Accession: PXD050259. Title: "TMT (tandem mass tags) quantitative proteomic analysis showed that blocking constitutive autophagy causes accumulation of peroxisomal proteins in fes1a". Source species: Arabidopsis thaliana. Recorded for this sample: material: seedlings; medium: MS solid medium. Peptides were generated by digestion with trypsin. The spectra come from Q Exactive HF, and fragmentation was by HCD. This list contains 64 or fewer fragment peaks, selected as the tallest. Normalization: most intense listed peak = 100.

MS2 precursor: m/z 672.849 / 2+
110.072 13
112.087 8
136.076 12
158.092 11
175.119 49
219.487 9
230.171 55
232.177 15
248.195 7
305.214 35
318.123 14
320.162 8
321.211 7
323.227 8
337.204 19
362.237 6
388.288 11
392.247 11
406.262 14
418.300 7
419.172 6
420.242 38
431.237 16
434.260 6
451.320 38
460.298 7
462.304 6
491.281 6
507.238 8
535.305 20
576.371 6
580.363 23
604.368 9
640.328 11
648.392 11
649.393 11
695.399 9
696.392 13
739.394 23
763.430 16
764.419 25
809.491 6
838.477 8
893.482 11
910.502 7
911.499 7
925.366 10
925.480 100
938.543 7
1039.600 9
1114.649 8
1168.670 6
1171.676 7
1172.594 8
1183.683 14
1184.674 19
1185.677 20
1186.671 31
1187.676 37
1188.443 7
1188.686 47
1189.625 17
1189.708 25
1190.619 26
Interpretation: (tmtpro)-N(deam)GYVVATC(cam)R
How sure: very high, 99%
PTMs: a TMTpro tag on the N-terminus, deamidation on N1 and carbamidomethylation on C8; Molecular formula: C51[13C]7H94N14[15N]2O18S; Explained intensity: 21%; Cleavages seen: 5 of 8; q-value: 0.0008; Order taken from the database: G2-Y3, A6-C8
Interpreted peaks: 112.087 imm(R-NH3), 136.076 imm(Y), 158.092 y(1)-NH3, 175.119 y(1), 305.214 tag ion, 318.123 y(2)-NH3, 392.247 a(1), 419.172 y(3)-NH3, 420.242 b(1), 507.238 y(4), 640.328 b(3), 739.394 b(4)